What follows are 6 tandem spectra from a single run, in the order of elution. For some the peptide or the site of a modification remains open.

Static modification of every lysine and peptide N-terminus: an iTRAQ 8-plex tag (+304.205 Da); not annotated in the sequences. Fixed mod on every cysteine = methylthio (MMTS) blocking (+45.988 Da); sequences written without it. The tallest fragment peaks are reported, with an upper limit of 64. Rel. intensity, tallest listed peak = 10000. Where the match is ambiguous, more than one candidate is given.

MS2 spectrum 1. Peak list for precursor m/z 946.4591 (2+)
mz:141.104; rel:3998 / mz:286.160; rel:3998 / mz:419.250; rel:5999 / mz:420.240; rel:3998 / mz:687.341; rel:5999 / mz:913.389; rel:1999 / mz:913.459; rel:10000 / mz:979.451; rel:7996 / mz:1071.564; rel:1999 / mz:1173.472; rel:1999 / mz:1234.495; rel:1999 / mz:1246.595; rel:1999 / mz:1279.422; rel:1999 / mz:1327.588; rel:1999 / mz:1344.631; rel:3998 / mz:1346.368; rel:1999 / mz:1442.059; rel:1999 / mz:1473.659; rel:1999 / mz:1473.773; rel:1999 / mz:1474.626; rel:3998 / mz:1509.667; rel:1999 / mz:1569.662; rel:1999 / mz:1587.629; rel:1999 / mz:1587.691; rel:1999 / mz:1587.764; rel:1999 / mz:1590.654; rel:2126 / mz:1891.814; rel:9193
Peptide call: NEGSESAPEGQAQQR
Probability: 90%
Assignments:
| m/z | ion |
|---|---|
| 419.250 | b1 |
| 687.341 | y6 |
| 913.459 | y8 |
| 979.451 | b7 |
| 1327.588 | y13-NH3 |
| 1344.631 | y13 |
| 1473.659 | y14 |

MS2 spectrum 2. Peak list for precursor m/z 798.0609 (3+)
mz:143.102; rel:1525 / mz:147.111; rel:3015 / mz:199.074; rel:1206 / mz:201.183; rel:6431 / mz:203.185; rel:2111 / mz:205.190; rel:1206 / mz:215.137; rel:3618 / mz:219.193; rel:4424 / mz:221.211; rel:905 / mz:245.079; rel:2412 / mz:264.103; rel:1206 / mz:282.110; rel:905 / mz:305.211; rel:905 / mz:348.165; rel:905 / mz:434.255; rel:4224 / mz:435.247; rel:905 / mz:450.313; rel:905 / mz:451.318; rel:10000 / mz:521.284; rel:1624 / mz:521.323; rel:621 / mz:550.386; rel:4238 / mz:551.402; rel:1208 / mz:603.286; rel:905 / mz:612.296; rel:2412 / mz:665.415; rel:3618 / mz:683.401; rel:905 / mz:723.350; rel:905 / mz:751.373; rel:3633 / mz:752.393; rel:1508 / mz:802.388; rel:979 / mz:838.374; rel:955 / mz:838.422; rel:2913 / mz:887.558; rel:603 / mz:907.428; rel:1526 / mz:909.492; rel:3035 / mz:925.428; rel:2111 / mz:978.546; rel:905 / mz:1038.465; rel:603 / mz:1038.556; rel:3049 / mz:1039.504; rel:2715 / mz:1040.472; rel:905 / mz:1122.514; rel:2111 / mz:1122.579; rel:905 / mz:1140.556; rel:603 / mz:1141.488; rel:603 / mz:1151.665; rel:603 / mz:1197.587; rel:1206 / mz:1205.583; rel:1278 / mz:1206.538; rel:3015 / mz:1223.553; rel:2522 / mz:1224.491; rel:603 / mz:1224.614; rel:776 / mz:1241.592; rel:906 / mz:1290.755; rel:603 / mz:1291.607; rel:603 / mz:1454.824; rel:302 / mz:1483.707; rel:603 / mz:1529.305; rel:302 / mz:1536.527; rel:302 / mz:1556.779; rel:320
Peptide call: ESTESSNTTIEDEDVK
Probability: 99%
Assignments:
| m/z | ion |
|---|---|
| 215.137 | int(TI) |
| 245.079 | int(ED) |
| 305.211 | cleaved tag |
| 434.255 | b1 |
| 451.318 | y1 |
| 521.284 | b2 |
| 550.386 | y2 |
| 665.415 | y3 |
| 751.373 | b4 |
| 838.422 | b5 |
| 907.428 | b6-H2O |
| 909.492 | y5 |
| 925.428 | b6 |
| 1039.504 | b7 |
| 1122.514 | b8-H2O |
| 1223.553 | b9-H2O |
| 1241.592 | b9 |
| 1483.707 | b11 |

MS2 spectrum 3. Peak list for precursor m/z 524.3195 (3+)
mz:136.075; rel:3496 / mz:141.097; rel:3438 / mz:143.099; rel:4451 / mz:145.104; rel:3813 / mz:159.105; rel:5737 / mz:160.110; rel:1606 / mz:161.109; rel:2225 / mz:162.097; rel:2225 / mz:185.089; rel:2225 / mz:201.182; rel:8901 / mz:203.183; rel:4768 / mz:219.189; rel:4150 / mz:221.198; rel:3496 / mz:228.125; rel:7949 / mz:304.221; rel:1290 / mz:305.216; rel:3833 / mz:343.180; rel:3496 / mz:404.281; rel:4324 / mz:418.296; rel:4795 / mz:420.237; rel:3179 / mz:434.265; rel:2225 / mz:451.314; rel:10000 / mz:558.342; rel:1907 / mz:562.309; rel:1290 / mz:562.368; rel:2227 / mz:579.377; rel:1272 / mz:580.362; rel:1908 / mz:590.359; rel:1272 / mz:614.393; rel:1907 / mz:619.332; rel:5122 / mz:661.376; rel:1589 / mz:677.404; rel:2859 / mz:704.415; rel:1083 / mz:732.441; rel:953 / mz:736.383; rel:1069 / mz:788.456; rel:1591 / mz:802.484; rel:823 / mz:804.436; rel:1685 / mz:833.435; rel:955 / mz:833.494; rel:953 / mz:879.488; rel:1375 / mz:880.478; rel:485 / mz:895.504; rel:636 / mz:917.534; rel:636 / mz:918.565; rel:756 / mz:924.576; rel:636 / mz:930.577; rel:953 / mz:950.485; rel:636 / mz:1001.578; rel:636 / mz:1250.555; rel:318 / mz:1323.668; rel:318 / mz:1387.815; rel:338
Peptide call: DAQIFIQK
Probability: 35%
Runners-up: DAQLFIQK (35%)
These differ only by I and L, which have the same mass.
Assignments, taking the likeliest candidate:
| m/z | ion |
|---|---|
| 420.237 | b1 |
| 451.314 | y1 |
| 579.377 | y2 |
| 619.332 | b3 |
| 879.488 | b5 |

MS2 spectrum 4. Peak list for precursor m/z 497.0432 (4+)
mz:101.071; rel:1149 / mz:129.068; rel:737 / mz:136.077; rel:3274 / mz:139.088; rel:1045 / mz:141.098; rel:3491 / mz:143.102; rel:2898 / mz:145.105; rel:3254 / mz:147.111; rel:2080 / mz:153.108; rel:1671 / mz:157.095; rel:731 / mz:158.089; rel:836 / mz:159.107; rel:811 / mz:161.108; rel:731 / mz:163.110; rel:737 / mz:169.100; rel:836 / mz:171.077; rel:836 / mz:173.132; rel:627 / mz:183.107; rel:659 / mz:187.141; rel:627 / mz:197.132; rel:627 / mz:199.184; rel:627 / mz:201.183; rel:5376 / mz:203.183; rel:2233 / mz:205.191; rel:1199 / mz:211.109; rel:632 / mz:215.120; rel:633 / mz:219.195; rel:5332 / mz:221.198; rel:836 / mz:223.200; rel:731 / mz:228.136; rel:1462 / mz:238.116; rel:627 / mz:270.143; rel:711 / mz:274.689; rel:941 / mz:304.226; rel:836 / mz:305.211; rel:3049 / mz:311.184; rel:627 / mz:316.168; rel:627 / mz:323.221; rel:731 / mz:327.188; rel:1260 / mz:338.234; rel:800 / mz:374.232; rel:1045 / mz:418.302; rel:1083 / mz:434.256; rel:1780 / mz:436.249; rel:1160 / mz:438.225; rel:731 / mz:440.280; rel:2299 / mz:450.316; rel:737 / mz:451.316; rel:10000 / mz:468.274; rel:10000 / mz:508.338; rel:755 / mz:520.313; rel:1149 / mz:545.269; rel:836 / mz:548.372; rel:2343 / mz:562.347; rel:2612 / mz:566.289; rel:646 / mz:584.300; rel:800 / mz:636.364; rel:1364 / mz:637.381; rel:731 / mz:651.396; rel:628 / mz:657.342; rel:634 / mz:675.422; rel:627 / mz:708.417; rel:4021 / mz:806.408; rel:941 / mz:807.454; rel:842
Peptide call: YPASTVQILGAEK
Probability: 90%
Assignments:
| m/z | ion |
|---|---|
| 101.071 | Imm-Q |
| 136.077 | Imm-Y |
| 305.211 | cleaved tag |
| 440.280 | a1 |
| 451.316 | y1 |
| 468.274 | b1 |
| 562.347 | y2-H2O |
| 584.300 | int(PASTVQ) |
| 636.364 | b3 |
| 651.396 | y3 |
| 708.417 | y4 |

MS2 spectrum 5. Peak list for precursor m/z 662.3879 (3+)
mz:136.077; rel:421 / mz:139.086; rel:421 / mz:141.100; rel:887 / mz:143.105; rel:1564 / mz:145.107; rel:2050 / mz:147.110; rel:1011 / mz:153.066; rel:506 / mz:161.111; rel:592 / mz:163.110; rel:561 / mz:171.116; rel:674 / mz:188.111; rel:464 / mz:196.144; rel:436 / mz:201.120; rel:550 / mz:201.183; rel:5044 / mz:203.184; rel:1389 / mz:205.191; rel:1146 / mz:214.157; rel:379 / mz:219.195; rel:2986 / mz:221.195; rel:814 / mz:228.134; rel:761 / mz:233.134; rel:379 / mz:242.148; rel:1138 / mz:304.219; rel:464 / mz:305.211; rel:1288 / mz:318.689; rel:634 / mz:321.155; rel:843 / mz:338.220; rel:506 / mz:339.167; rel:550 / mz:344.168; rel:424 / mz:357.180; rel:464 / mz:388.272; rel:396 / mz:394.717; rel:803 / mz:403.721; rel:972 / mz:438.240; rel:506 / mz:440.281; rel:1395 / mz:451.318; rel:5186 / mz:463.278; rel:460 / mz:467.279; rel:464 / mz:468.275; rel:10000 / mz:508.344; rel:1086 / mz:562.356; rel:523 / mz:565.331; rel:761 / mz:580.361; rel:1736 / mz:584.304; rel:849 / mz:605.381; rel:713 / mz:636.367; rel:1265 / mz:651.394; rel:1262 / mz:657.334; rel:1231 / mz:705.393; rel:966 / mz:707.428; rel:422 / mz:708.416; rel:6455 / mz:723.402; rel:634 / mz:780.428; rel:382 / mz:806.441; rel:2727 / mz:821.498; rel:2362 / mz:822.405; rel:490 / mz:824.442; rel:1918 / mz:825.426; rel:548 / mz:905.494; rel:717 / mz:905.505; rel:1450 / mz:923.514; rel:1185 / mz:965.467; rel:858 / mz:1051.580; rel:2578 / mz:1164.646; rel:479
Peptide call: YPASTVQILGAEK
Probability: 99%
Assignments:
| m/z | ion |
|---|---|
| 136.077 | Imm-Y |
| 214.157 | int(QI-CO) |
| 228.134 | int(VQ) |
| 242.148 | int(QI) |
| 305.211 | cleaved tag |
| 440.281 | a1 |
| 451.318 | y1 |
| 468.275 | b1 |
| 562.356 | y2-H2O |
| 565.331 | b2 |
| 580.361 | y2 |
| 584.304 | int(PASTVQ) |
| 636.367 | b3 |
| 651.394 | y3 |
| 705.393 | b4-H2O |
| 708.416 | y4 |
| 723.402 | b4 |
| 806.441 | b5-H2O |
| 821.498 | y5 |
| 824.442 | b5 |
| 905.505 | b6-H2O |
| 923.514 | b6 |
| 1051.580 | b7 |
| 1164.646 | b8 |

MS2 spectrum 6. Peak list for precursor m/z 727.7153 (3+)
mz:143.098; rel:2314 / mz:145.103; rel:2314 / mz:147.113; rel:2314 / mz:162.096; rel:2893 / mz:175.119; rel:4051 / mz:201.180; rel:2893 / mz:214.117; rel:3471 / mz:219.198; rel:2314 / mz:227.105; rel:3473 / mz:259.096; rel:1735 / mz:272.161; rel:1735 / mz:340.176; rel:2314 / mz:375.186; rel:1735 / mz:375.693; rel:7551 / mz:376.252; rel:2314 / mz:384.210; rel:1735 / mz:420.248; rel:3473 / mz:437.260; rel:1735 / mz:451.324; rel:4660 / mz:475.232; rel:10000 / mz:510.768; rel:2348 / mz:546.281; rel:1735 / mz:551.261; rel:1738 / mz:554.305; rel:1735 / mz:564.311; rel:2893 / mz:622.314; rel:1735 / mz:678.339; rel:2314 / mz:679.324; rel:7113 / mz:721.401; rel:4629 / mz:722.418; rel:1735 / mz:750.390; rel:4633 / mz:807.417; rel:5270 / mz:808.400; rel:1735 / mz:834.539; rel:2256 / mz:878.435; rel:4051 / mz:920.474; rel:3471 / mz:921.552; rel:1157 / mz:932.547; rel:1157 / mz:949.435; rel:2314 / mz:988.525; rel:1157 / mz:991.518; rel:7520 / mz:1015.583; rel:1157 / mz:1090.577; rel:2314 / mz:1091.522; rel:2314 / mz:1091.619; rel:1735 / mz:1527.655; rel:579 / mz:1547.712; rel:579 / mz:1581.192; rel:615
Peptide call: DMAGAQAAAVALNEEFLR
Probability: 90%
Assignments:
| m/z | ion |
|---|---|
| 175.119 | y1 |
| 214.117 | int(AAA) |
| 564.311 | y4 |
| 622.314 | b3 |
| 750.390 | b5 |
| 807.417 | y16-NH3++ |
| 878.435 | b6 |
| 920.474 | y7 |
| 991.518 | y8 |
| 1090.577 | y9 |

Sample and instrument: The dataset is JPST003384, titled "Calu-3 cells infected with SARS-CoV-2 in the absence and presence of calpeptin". The biological material was derived from Homo sapiens. Experimental condition: strain: Calu-3; material: cells. Proteins were digested with trypsin. Recorded on TripleTOF 5600.